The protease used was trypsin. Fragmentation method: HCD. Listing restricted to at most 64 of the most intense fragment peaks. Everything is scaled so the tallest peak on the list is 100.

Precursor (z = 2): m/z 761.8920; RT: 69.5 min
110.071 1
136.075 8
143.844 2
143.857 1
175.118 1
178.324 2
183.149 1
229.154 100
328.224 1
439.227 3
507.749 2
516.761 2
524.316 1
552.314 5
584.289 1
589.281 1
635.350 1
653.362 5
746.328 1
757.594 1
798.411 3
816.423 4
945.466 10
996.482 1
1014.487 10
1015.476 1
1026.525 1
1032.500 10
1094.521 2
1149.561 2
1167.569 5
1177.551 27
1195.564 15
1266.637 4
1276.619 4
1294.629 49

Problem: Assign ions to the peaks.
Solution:
* 229.154 = y2 +PL
* 328.224 = y3 +V
* 439.227 = b4
* 552.314 = b5 +L
* 653.362 = b6 +T
* 816.423 = b7 +Y
* 945.466 = b8 +E
* 1032.500 = b9 +S
* 1195.564 = b10 +Y
* 1294.629 = b11 +V
* 635.350 = b6-H2O
* 798.411 = b7-H2O
* 1014.487 = b9-H2O
* 507.749 = b9-H2O 2+
* 1177.551 = b10-H2O
* 589.281 = b10-H2O 2+
* 1276.619 = b11-H2O
* 524.316 = a5
* 1167.569 = a10
* 1266.637 = a11
* 110.071 = immonium H
* 136.075 = immonium Y

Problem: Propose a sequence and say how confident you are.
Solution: TVTHLTYESYVPL
Est. probability: 99%

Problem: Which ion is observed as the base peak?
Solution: m/z 229.154 = y2; the last 2 residues (PL), charge 1+.

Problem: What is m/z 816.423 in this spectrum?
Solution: That's b7 at m/z 816.423, in other words the first 7 residues (TVTHLTY), charge 1+.

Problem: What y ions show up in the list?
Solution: y2 and y3.

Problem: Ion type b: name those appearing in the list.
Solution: b4, b5, b6, b7, b8, b9, b10 and b11.